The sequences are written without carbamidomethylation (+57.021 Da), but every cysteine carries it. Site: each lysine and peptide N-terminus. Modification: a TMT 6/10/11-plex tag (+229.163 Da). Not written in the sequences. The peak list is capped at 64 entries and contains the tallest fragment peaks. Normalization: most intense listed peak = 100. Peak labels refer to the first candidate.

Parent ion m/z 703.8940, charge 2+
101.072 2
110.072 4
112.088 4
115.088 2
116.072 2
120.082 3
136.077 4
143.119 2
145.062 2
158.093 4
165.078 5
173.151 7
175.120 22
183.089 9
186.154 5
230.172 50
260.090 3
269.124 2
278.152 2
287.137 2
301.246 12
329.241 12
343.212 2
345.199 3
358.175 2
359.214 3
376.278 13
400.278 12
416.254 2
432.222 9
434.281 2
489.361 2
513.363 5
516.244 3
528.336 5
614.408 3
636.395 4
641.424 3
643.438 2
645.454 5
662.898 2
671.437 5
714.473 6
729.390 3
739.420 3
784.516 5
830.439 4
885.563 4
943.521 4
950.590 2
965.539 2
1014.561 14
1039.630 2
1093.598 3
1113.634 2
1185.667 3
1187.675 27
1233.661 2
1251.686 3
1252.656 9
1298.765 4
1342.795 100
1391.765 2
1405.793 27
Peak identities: y1 (175.120), b1 (329.241), b2 (400.278), b3 (513.363), b4 (614.408), b5 (671.437), b6 (784.516), b7 (885.563), y1-NH3 (158.093), y2-NH3 (287.137), y3-NH3 (358.175), y7-CH4SO (729.390), y8-CH4SO (830.439), y9-CH4SO (943.521), y10-CH4SO (1014.561), a1 (301.246), a5 (643.438), Imm-R-NH3 (112.088), whole tag (230.172)
Peptide call: VALTGLTM[+15.9949]AER (very high, 99%)
Modifications: oxidation on M8
Calculated mass: 1405.7802 Da
Mass error: -4.8 ppm
Bond coverage: 8 of 10
Protein match: ATP synthase subunit beta (atpD, Q0K5M7)
Position in protein: 226-236
Order taken from the database: M8-E10

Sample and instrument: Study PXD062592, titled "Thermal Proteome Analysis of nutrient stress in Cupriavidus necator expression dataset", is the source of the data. The sample originates from Cupriavidus necator H16. Recorded for this sample: strain: H16; material: cells. Proteins were subjected to digestion with trypsin. Acquisition instrument: Q Exactive. Fragment m/z values are singly charged equivalents where a charge could be assigned, and as recorded otherwise.